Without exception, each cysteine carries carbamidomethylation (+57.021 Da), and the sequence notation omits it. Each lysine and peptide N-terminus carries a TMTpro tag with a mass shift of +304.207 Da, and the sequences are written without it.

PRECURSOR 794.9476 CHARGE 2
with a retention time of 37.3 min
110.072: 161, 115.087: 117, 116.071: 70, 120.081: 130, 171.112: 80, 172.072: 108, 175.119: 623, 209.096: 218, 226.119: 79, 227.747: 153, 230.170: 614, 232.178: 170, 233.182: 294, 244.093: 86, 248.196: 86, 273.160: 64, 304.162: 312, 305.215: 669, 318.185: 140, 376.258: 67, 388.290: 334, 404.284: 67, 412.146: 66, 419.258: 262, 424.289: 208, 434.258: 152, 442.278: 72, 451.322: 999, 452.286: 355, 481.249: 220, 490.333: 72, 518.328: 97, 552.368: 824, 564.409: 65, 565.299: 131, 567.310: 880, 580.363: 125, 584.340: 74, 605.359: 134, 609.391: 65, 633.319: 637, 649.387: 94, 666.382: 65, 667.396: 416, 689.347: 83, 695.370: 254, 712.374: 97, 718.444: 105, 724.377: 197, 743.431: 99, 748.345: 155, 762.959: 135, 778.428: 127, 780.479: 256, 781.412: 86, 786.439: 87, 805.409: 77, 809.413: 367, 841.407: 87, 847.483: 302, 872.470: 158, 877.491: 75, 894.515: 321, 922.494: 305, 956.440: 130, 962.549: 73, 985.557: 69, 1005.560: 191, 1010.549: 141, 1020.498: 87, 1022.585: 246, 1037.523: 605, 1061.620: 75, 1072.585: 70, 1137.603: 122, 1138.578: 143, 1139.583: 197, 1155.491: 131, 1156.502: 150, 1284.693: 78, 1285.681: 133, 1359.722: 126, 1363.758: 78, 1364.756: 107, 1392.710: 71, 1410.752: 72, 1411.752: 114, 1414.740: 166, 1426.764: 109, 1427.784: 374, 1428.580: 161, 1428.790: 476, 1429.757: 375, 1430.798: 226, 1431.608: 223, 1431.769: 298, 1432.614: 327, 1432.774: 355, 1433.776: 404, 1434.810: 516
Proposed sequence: FDQNLDTK (prob. 0.99)
Chemical formula: C58[13C]14H115N13[15N]4O22; Precursor error: +3.3 ppm; Intensity explained: 37%; Protein match: Cathepsin L2 (CTSV, O60911); Organism: Homo sapiens; Neutral mass: 1587.881 Da; Order not fixed by the main ion series: none
Peak identities: 120.081 imm. F; 305.215 whole tag; 424.289 a1; 451.322 y1; 452.286 b1; 552.368 y2; 567.310 b2; 649.387 y3-H2O; 667.396 y3; 695.370 b3; 780.479 y4; 781.412 a4; 786.439 precursor-NH3++; 809.413 b4; 877.491 y5-NH3; 894.515 y5; 922.494 b5; 1005.560 y6-NH3; 1020.498 b6-NH3; 1022.585 y6; 1037.523 b6; 1137.603 y7; 1138.578 b7; 1139.583 b7 isotope

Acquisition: Sample organism: Homo sapiens. Recorded for this sample: material: cells. The peptides come from proteins digested with trypsin. Peptide fragmentation: HCD.